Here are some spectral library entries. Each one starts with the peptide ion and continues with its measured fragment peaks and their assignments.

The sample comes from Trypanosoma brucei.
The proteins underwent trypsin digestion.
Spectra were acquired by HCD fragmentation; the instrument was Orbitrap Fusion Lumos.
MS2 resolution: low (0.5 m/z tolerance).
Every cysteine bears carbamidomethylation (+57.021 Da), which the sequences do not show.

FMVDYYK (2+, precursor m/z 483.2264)
[104.15] 7 "immonium M"
[110.18] 8
[120.18] 92
[121.19] 7
[129.21] 20 "y1-H2O"
[130.20] 12
[131.17] 3
[136.12] 37 "immonium Y"
[137.12] 3
[145.08] 3
[147.14] 22 "y1"
[157.14] 3
[158.10] 11
[159.09] 3
[169.14] 3
[171.17] 4
[173.10] 7
[175.13] 3
[187.16] 4
[199.26] 3
[203.15] 100
[204.10] 10
[215.16] 14
[216.16] 3
[219.16] 4
[225.12] 4
[226.14] 5
[227.17] 3
[231.17] 6
[234.17] 14
[235.13] 3
[243.18] 4
[244.16] 6
[246.15] 3
[247.16] 5
[249.15] 3
[251.13] 51 "a2"
[252.15] 7
[262.16] 6
[263.12] 4
[272.16] 11
[279.15] 16 "b2"
[280.10] 3
[292.18] 5 "y2-H2O"
[293.21] 3
[297.17] 3
[299.18] 9
[307.24] 3
[310.22] 33 "y2"
[311.18] 6
[315.21] 3
[325.18] 4
[327.18] 5
[332.16] 3
[333.24] 11
[334.28] 3
[346.18] 15
[350.15] 4
[355.14] 3
[362.23] 16
[363.18] 4
[375.26] 4
[378.19] 19 "b3"
[379.20] 5 "b3 13C"
[393.27] 3
[394.20] 5
[411.23] 3
[412.24] 5
[419.21] 3
[431.23] 3
[433.32] 3
[437.17] 5
[438.21] 3
[439.11] 3
[442.19] 3
[443.22] 3
[448.25] 9
[449.23] 4
[455.15] 5
[461.27] 3
[465.28] 11 "a4"
[466.21] 4
[473.30] 21 "y3"
[474.32] 7
[476.27] 4
[481.23] 5
[509.25] 3
[513.30] 3
[560.33] 3
[588.31] 17 "y4"
[589.28] 5 "y4 13C"
[595.37] 15
[596.36] 5
[687.37] 27 "y5"
[688.34] 10 "y5 13C"
[694.42] 16
[695.40] 6
[724.44] 5
[818.44] 13 "y6"
[819.39] 6
Reliability: very high, 99%

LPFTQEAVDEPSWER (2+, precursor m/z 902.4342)
[147.18] 8
[159.10] 24 "immonium W"
[175.16] 26 "y1"
[183.19] 35 "a2"
[211.19] 52 "b2"
[212.18] 11
[217.21] 31
[228.20] 8
[230.16] 19
[231.13] 7
[245.18] 31
[246.16] 9
[258.15] 9
[304.26] 9 "y2"
[328.21] 18
[329.24] 13
[340.26] 8 "b3-H2O"
[344.24] 9
[346.19] 26
[358.28] 20 "b3"
[359.25] 19
[371.24] 7
[372.25] 11
[390.25] 7
[430.27] 12
[431.29] 10
[441.27] 12 "b4-H2O"
[442.21] 7
[456.31] 11
[457.25] 7
[459.31] 17 "b4"
[460.31] 7 "b4 13C"
[471.27] 8
[474.29] 21
[476.36] 10
[490.32] 8 "y3"
[559.35] 9 "a5 or y4-H2O"
[560.29] 10 "y4-NH3"
[569.38] 8 "b5-H2O"
[570.38] 9 "b5-NH3"
[577.36] 9 "y4"
[587.40] 15 "b5"
[588.35] 7 "b5 13C"
[603.40] 21
[656.39] 9 "y5-H2O"
[657.34] 14 "y5-NH3"
[664.36] 7 "y11-H2O^2"
[674.43] 100 "y5"
[675.41] 38 "y5 13C"
[716.49] 18 "b6"
[717.53] 7 "b6 13C"
[770.51] 8 "b7-NH3"
[773.46] 11
[774.39] 7
[785.48] 13 "y6-H2O"
[786.57] 8 "y6-H2O 13C"
[787.49] 11 "b7"
[788.52] 15
[803.44] 84 "y6"
[804.44] 33 "y6 13C"
[805.41] 8
[828.60] 7
[837.22] 28
[838.12] 9
[845.81] 18
[846.50] 34
[884.59] 20
[885.59] 12
[886.63] 7
[893.75] 13 "precursor-H2O^2"
[894.51] 8
[918.51] 70 "y7"
[919.47] 33 "y7 13C"
[920.52] 8
[930.64] 15
[962.62] 17
[1001.55] 8 "b9"
[1017.56] 54 "y8"
[1018.54] 30 "y8 13C"
[1019.54] 10
[1088.56] 84 "y9"
[1089.54] 51 "y9 13C"
[1090.49] 13
[1199.65] 11 "a11 or y10-H2O"
[1217.61] 78 "y10"
[1218.61] 45 "y10 13C"
[1219.63] 15
[1327.67] 7 "y11-H2O"
[1328.67] 20 "y11-NH3"
[1329.66] 13 "y11-NH3 13C"
[1345.65] 43 "y11"
[1346.68] 34 "y11 13C"
[1347.63] 11
[1446.75] 65 "y12"
[1447.73] 53 "y12 13C"
[1448.70] 22
[1575.83] 8 "y13-H2O"
[1593.78] 40 "y13"
[1594.81] 37 "y13 13C"
[1595.80] 14
Reliability: very high, 99%

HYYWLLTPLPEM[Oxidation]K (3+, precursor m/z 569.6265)
[147.15] 4 "y1"
[159.14] 9 "immonium W"
[171.20] 4
[183.24] 27
[184.22] 4
[187.22] 6
[198.22] 5
[199.23] 10
[211.23] 14
[212.18] 5
[215.24] 7
[216.20] 4
[227.21] 14
[228.23] 5
[230.23] 14
[273.22] 13 "a2"
[294.20] 26 "y2"
[295.24] 5
[299.23] 4
[301.21] 30 "b2"
[302.16] 5
[310.21] 6
[311.58] 13
[312.27] 7
[325.62] 9 "b4^2"
[326.24] 5
[327.11] 6
[328.22] 7
[341.27] 7
[344.18] 4
[350.26] 5
[359.58] 7
[365.88] 18 "y6^2"
[368.31] 9
[369.23] 6
[374.17] 13
[392.22] 7
[405.29] 5
[414.27] 5
[416.34] 5 "y7^2"
[423.27] 6 "y3"
[424.26] 4
[437.28] 6
[438.39] 6
[439.31] 4
[441.23] 4
[442.24] 4
[446.29] 18 "b3-H2O"
[447.27] 6 "b3-H2O 13C"
[456.32] 54
[457.27] 14
[463.28] 6
[464.26] 23 "b3"
[465.29] 7 "b3 13C"
[469.19] 5
[480.18] 4
[481.27] 4
[487.27] 5
[489.25] 6
[489.99] 4
[492.37] 4
[502.33] 7 "y4-H2O"
[505.25] 5
[513.34] 8
[515.07] 13
[520.30] 100 "y4"
[521.26] 26 "y4 13C"
[522.31] 6
[523.25] 5
[524.30] 5
[529.05] 6
[533.27] 7
[534.22] 4
[541.32] 5
[542.50] 5
[551.32] 16
[552.30] 11
[600.46] 4
[606.35] 7
[622.30] 12 "y10^2 or a4"
[623.33] 5
[633.41] 13 "y5"
[634.37] 10
[650.34] 34 "b4"
[651.29] 13 "b4 13C"
[666.43] 22
[667.41] 8
[730.47] 43 "y6"
[731.44] 15 "y6 13C"
[735.43] 14 "a5"
[736.41] 6
[763.40] 56 "b5"
[764.40] 24 "b5 13C"
[767.46] 7
[831.49] 10 "y7"
[832.47] 5 "y7 13C"
[848.51] 5
[876.47] 17 "b6"
[877.51] 9 "b6 13C"
[959.57] 4 "b7-H2O"
Reliability: very high, 99%

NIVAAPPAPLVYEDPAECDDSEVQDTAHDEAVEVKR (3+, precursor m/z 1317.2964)
[169.15] 4
[171.07] 4
[175.14] 11 "y1"
[186.14] 4
[200.15] 32 "a2"
[201.18] 5
[211.18] 4 "b2-NH3"
[223.19] 5
[228.12] 27 "b2"
[229.11] 4
[257.10] 5
[266.09] 9 "y4^2"
[299.16] 4 "a3"
[310.28] 6 "b3-NH3"
[325.21] 4
[327.19] 30 "b3"
[328.21] 4
[353.23] 3
[356.17] 5
[370.19] 12 "a4"
[371.19] 4
[398.29] 20 "b4"
[424.29] 6
[441.37] 7
[452.27] 7 "b5-NH3"
[469.27] 9 "b5"
[470.35] 4 "b5 13C"
[476.26] 4
[507.23] 4
[547.32] 4
[575.37] 8
[576.45] 5
[627.80] 5 "y11^2"
[631.54] 3
[701.41] 7 "y6"
[717.46] 4 "b8-NH3"
[738.50] 3
[830.51] 12 "y7"
[867.51] 4
[885.44] 4
[907.26] 5
[945.48] 5 "y8"
[948.58] 4
[964.73] 5
[982.58] 30
[983.51] 20
[984.44] 5
[1073.56] 6
[1082.59] 6 "y9"
[1083.63] 4 "y9 13C"
[1102.25] 4 "y19^2"
[1120.40] 4
[1128.91] 6
[1129.61] 4
[1150.70] 10
[1151.76] 9
[1152.94] 5
[1153.75] 4
[1154.61] 5
[1155.68] 12
[1161.82] 100
[1162.79] 14
[1166.80] 4
[1186.09] 5
[1196.48] 4
[1250.88] 26 "y22^2"
[1251.82] 15
[1253.86] 11
[1254.79] 12 "y11"
[1255.74] 5 "y11 13C"
[1256.68] 4
[1259.85] 4
[1273.62] 5
[1280.66] 4
[1283.74] 4
[1291.45] 5
[1299.72] 7
[1300.57] 8
[1308.44] 7
[1309.38] 5
[1319.87] 4
[1454.38] 6 "y25^2"
[1455.39] 6
[1497.86] 4 "y13"
[1504.66] 4
[1541.01] 4
[1555.77] 4
[1609.09] 14 "y28^2"
[1609.85] 12
[1645.00] 9
[1669.85] 6
[1693.21] 7
[1694.13] 10
[1732.62] 5
[1741.66] 51 "y31^2"
[1742.59] 46
[1743.64] 9
[1812.95] 4 "y16"
[1813.91] 9
[1928.03] 4 "y17"
Reliability: very high, 99%